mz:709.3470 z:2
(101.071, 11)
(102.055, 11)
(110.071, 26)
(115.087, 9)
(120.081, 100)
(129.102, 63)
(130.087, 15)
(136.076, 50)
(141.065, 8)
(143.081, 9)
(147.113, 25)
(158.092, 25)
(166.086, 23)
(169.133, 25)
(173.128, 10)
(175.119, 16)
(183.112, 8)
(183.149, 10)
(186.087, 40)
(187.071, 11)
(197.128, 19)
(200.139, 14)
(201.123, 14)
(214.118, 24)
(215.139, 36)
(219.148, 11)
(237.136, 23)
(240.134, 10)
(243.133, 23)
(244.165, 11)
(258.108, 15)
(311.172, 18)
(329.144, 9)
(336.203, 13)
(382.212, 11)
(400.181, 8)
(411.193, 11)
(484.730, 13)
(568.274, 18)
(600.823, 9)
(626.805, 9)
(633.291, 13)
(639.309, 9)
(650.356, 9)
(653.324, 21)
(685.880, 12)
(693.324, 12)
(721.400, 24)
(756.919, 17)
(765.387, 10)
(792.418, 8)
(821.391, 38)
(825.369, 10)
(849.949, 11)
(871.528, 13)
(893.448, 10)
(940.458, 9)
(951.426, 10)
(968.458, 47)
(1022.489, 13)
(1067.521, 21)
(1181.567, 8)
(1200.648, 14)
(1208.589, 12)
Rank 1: VHVNQDQFVNAF
Confidence: weak
Could also be: VHVQNDQFVNAF, weak
Fragment ions (top candidate):
immonium Q: 101.071
immonium H: 110.071
immonium F: 120.081
y1: 166.086
b2: 237.136
b3: 336.203
b7^2: 411.193
b8^2: 484.730
b11^2: 626.805
b6: 693.324
b7: 821.391
a8: 940.458
b8-NH3: 951.426
b8: 968.458
b9: 1067.521
b10: 1181.567

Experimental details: The sample analysed here came from Nasonia vitripennis. Protease used: trypsin. Data acquired on Q Exactive HF.